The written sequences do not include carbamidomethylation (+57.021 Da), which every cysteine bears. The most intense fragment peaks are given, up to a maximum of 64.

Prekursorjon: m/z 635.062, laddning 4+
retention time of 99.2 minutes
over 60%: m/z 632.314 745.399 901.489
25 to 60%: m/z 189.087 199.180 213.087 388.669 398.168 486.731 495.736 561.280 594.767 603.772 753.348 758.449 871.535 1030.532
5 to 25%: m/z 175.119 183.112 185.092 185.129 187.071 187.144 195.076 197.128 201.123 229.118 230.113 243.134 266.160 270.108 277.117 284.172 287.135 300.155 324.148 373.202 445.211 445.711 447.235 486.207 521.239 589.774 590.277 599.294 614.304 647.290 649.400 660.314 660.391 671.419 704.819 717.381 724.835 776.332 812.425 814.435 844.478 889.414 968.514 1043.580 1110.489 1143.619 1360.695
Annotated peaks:
y6: 745.399
y5: 632.314
y8: 901.489
y4: 561.280
y9: 1030.532
b2: 189.087
y3: 447.235
y6++: 373.202
y2: 284.172
b13++ M+1: 590.277
y10: 1143.619
b13++: 589.774
internal ANYH: 486.207
y2-H2O: 266.160
internal LEG: 300.155
Best hit: TSPPGGGSGHELTSELEGVLANYHK
Conf.: 90%
Competing matches: none in contention
Matched intensity: 34%
Backbone bonds with an ion: 10 of 24
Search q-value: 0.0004
Protein: Utrophin (utrn, A0A8C4ESG3)
Organism: Dicentrarchus labrax

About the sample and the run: The material is from Dicentrarchus labrax. Protease for the digest: trypsin. MS used: Q Exactive.